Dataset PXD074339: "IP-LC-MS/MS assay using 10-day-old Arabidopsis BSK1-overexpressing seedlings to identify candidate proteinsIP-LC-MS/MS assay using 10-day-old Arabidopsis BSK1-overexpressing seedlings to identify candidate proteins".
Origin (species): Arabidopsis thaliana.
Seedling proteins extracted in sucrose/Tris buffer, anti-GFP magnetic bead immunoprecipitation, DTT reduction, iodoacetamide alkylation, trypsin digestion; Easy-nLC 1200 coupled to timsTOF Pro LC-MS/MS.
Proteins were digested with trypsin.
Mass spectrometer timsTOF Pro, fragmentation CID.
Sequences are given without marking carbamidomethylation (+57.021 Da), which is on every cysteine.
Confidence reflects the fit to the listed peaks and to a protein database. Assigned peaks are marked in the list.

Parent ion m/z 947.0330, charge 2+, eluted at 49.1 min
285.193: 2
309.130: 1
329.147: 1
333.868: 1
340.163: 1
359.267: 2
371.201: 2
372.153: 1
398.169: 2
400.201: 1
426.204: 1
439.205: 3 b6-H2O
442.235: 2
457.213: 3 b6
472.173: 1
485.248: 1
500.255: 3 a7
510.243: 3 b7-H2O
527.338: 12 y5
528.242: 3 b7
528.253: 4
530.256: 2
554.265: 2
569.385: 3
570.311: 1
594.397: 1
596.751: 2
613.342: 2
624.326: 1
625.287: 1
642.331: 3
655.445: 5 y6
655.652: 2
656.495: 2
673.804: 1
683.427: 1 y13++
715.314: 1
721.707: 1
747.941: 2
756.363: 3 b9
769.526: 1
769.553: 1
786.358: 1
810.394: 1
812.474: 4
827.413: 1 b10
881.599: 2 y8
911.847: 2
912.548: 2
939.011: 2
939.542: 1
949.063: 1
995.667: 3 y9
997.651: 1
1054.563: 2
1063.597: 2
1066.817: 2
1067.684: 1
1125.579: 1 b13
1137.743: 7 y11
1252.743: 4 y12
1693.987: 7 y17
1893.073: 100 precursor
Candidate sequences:
  AGAAEGAIDAANILKPALAR, probability 0.90
Modified residues: none | Theoretical neutral mass: 1892.0480 Da | Share of listed intensity explained: 68% | Neutral mass: 1892.051 Da | Residues whose order the peaks leave open: A1-A3, A4-G6, P16-R20